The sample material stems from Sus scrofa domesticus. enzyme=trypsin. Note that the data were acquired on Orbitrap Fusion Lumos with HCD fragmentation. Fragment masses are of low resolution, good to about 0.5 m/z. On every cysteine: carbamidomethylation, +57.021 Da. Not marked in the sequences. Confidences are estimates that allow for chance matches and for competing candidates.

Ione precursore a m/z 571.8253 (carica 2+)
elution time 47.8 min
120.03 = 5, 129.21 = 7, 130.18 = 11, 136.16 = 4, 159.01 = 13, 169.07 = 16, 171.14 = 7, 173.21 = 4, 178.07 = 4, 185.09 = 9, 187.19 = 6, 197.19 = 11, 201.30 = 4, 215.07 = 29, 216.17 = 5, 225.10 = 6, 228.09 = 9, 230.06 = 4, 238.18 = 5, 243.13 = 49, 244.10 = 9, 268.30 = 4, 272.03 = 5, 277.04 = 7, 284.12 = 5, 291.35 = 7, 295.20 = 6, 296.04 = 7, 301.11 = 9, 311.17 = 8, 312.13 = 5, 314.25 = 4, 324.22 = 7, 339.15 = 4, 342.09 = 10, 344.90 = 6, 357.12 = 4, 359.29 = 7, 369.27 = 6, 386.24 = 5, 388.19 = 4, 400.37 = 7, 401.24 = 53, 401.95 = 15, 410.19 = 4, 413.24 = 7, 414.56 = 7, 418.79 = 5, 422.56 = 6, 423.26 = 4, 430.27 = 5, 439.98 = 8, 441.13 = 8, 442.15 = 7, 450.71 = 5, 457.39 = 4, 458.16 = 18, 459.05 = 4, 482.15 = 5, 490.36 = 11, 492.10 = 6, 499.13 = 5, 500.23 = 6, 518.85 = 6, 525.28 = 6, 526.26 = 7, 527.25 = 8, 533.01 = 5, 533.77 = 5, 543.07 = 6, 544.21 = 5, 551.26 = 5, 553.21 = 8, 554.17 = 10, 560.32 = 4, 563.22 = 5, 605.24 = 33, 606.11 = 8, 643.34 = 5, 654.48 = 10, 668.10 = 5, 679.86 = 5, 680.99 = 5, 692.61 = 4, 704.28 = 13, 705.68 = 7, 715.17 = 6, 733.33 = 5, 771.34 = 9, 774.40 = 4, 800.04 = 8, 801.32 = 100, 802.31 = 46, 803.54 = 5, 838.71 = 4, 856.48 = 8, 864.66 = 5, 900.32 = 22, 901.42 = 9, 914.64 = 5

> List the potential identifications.
EIVPVFVSSR[Label:13C(6)15N(4)]
Match probability: 99%
Runners-up: none found

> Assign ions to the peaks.
y1 185.09 | y2 272.03 | y4 458.16 | y5 605.24 | y6 704.28 | y7 801.32 | y7²⁺ 401.24 | y8 900.32 | b2 243.13 | b3 342.09 | y4-NH3 441.13 | b2-H2O 225.10 | a2 215.07 | imm(F) 120.03 | y4 iso1 459.05 | y5 iso1 606.11 | y7 iso1 802.31 | y8 iso1 901.42

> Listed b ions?
b2 and b3.

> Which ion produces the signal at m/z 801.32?
The peak at m/z 801.32 belongs to y7, i.e. the last 7 residues (PVFVSSR), charge 1+.

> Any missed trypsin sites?
No missed sites.